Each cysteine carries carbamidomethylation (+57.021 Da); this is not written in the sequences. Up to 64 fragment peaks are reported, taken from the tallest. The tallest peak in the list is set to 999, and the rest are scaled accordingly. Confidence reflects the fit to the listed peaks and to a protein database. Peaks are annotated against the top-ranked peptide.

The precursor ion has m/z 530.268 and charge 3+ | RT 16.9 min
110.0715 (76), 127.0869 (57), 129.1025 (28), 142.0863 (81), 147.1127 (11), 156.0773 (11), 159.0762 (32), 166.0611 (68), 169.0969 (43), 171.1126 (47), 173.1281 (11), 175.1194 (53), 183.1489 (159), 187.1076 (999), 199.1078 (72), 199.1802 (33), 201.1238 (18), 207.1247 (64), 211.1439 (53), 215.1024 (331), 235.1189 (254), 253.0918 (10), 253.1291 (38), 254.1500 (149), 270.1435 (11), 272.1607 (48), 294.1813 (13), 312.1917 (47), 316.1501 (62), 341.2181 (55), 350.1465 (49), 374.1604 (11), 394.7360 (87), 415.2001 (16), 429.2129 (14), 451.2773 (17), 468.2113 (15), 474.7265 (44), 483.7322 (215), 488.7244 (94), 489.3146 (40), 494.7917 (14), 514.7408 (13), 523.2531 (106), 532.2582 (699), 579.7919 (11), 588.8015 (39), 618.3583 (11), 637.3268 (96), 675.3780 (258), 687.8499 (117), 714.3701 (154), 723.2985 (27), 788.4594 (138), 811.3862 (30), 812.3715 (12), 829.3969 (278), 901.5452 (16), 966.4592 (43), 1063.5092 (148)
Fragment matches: y1 +K (147.1127); y3 +PP (341.2181); y3²⁺ (171.1126); y6 +GCR (714.3701); y7 +N[Deamidated] (829.3969); y7²⁺ (415.2001); y8 +H (966.4592); y8²⁺ (483.7322); y9 +P (1063.5092); y9²⁺ (532.2582); y10²⁺ +I (588.8015); y11²⁺ +P (637.3268); y12²⁺ +T (687.8499); b2 +DV (215.1024); b3 +T (316.1501); y1-H2O (129.1025); y7-NH3 (812.3715); b8-H2O²⁺ (429.2129); a2 (187.1076); internal VT-CO (173.1281); internal PI-CO (183.1489); internal TP (199.1078); internal VT (201.1238); internal PH-CO (207.1247); internal PI (211.1439); internal PH (235.1189); internal HN[Deamidated] (253.0918); internal TPI-H2O (294.1813); internal TPI (312.1917); internal PHN[Deamidated] (350.1465); internal GCR (374.1604); internal PHN[Deamidated]GCR (723.2985); Imm-H (110.0715)
Top hit: DVTPIPHN[Deamidated]GCRPPK (confidence 99%)
Chemical formula: C68H109N21O21S
Explained intensity: 74%
Bond coverage: 9 of 13
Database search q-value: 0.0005
From protein: Small ribosomal subunit protein uS11 (rpsK, B8H4F7)
Stretches of unproven order: D1-V2, G9-R11

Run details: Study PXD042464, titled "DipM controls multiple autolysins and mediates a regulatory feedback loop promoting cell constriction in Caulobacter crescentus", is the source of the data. The sample comes from Caulobacter vibrioides. Sample conditions: strain: NA1000 derivative; material: cells; extract: anti-FLAG co-immunoprecipitation after formaldehyde crosslinking. The peptides result from digestion with trypsin. The instrument in this experiment was Q Exactive Plus; ions were fragmented by HCD.